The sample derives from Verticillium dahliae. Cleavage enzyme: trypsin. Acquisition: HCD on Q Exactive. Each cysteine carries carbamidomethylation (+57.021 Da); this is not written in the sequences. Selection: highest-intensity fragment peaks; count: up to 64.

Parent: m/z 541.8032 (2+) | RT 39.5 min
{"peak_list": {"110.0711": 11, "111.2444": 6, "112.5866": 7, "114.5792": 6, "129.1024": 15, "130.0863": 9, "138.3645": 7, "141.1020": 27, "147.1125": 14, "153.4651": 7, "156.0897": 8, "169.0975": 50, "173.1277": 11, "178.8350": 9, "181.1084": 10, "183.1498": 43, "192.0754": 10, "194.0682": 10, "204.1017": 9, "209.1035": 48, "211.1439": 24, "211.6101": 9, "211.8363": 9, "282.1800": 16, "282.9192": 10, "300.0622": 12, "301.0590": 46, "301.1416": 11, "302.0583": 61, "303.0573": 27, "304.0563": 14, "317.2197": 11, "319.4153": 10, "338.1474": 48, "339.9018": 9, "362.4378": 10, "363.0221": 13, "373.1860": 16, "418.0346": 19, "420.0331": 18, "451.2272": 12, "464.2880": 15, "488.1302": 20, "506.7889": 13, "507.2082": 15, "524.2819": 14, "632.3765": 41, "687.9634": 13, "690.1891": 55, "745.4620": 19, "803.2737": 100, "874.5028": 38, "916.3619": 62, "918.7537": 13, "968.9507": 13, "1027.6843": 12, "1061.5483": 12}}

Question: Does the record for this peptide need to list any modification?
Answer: Modifications to report: none.

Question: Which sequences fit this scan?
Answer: AHELPAFGIK, firm

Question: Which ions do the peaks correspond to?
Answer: 338.15: b3, 209.10: b2, 632.38: y6, 874.50: y8, 745.46: y7, 282.18: int. LPA, 373.19: int. PAFG, 464.29: y4, 129.10: y1-H2O, 147.11: y1, 451.23: b4, 110.07: H immonium, 317.22: y3, 181.11: a2, 130.09: y1-NH3

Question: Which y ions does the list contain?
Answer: y1, y3, y4, y6, y7 and y8.

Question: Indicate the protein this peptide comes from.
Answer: Large ribosomal subunit protein uL18 C-terminal eukaryotes domain-containing protein (BJF96_g1515, A0AA45AQQ0), residues 80 to 89 (shared; other genes: 1).

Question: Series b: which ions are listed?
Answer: b2, b3 and b4.